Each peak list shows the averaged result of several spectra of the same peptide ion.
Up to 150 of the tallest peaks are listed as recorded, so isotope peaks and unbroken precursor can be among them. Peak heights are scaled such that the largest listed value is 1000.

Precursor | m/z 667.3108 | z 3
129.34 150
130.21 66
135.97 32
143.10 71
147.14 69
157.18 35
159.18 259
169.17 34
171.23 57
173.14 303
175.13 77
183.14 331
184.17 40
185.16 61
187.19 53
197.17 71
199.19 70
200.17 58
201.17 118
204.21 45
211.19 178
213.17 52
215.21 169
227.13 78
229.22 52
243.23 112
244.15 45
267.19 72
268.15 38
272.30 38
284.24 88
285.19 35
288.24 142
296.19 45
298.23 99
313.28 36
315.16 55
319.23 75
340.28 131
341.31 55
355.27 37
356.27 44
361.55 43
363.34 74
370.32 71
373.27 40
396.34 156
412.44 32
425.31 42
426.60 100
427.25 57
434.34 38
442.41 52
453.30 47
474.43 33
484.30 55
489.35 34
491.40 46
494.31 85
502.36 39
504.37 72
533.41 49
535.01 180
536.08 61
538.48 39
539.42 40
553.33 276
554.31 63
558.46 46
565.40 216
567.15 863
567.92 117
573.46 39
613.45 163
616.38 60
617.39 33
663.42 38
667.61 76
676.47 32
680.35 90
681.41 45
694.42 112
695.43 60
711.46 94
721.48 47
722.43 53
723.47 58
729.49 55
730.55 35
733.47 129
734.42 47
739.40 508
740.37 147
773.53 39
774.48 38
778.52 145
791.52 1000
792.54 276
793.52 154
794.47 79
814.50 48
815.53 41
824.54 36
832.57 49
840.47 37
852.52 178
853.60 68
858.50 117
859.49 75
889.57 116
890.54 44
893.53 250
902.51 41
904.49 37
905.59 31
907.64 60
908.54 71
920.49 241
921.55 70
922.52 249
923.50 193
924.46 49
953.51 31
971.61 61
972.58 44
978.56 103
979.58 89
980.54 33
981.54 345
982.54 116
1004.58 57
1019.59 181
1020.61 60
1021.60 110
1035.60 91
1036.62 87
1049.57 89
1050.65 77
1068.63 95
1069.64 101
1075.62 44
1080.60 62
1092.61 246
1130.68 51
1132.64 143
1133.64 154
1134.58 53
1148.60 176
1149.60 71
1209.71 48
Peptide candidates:
* HETGQWIEVEPEAMSTR: 99%
Mods: none; Backbone bonds with an ion: 13 of 16; Residues the ladder does not order: H1-E2, T3-G4, S15-T16
Interpreted peaks: 791.52 = y7, 739.40 = b6, 981.54 = b8, 553.33 = b5, 792.54 = y7 iso1, 159.18 = Imm-W, 920.49 = y8, 565.40 = y5, 1019.59 = y9, 852.52 = b7, 1148.60 = y10, 396.34 = y7^2+, 740.37 = b6 iso1, 340.28 = a3, 858.50 = y15-18^2+, 982.54 = b8 iso1, 694.42 = y6, 494.31 = y4, 175.13 = y1, 363.34 = y3, 267.19 = b2, 1149.60 = y10 iso1, 921.55 = y8 iso1, 853.60 = b7 iso1, 554.31 = b5 iso1, 1080.60 = b9, 695.43 = y6 iso1, 1020.61 = y9 iso1, 1209.71 = b10, 425.31 = b4

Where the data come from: The sample comes from Zea mays. Fragmented by HCD. Fragment tolerance: 0.5 m/z.